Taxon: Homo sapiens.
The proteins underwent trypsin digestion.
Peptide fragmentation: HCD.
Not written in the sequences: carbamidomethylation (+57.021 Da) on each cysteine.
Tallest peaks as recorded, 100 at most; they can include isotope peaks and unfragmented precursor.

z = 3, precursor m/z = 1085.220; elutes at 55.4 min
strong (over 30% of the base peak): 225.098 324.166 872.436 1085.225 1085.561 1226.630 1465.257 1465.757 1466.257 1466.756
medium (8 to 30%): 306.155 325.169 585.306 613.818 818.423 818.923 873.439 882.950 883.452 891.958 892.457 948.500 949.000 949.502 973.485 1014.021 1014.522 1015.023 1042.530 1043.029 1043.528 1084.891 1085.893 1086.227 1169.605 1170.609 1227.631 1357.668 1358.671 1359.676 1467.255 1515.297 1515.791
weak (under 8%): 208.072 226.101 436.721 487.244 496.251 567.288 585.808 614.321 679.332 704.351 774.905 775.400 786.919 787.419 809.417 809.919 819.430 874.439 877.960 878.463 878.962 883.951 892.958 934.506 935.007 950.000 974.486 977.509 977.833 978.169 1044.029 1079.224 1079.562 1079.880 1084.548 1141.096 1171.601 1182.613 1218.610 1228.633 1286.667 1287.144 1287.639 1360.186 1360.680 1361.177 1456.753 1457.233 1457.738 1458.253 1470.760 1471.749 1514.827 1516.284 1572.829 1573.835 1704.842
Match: SHVPIFHGRIFQESFIMGPVTPAHAGTYR via the M+1 peak
Assignment confidence: 0.90
Other candidates: none
Calculated monoisotopic mass: 3251.6451 Da
Bonds covered: 14 of 28
Protein match: Killer cell immunoglobulin-like receptor 3DL2 (KIR3DL2, P43630)
Precursor neutral mass: 3252.638 Da (M+1 peak)
Fragment matches:
  225.098 b(2)
  226.101 b(2) 13C
  306.155 b(3)-H2O
  324.166 b(3)
  325.169 b(3) 13C
  436.721 y(8)^2
  487.244 y(9)^2
  496.251 y(4)
  567.288 y(5)
  585.306 y(11)^2
  585.808 y(11)^2 13C
  613.818 y(12)^2
  614.321 y(12)^2 13C
  679.332 y(13)^2
  704.351 y(6)
  774.905 b(13)^2
  775.400 b(13)^2 13C
  809.417 y(15)^2
  809.919 y(15)^2 13C
  818.423 b(7)
  819.430 b(7) 13C
  872.436 y(8)
  873.439 y(8) 13C
  874.439 y(8) 13C2
  882.950 b(15)-H2O^2
  883.452 b(15)-H2O^2 13C
  883.951 b(15)-H2O^2 13C2
  891.958 b(15)^2
  892.457 b(15)^2 13C
  892.958 b(15)^2 13C2
  948.500 b(16)^2
  949.000 b(16)^2 13C
  949.502 b(16)^2 13C2
  950.000 b(16)^2 13C3
  973.485 y(9)
  974.486 y(9) 13C
  1014.021 b(17)^2
  1014.522 b(9)-NH3
  1042.530 b(18)^2
  1043.029 b(18)^2 13C
  1043.528 b(18)^2 13C2
  1044.029 b(18)^2 13C3
  1079.224 precursor-NH3^3
  1079.562 precursor-NH3^3 13C
  1084.891 precursor^3
  1085.225 precursor^3 13C
  1085.561 precursor^3 13C2
  1085.893 precursor^3 13C3
  1169.605 y(11)
  1170.609 y(11) 13C
  1226.630 y(12)
  1227.631 y(12) 13C
  1228.633 y(12) 13C2
  1357.668 y(13)
  1358.671 y(13) 13C
  1359.676 y(13) 13C2
  1360.680 y(13) 13C3
  1456.753 y(26)-NH3^2
  1465.257 y(26)^2
  1465.757 y(26)^2 13C
  1466.257 y(26)^2 13C2
  1466.756 y(26)^2 13C3
  1470.760 y(14)
  1704.842 y(16)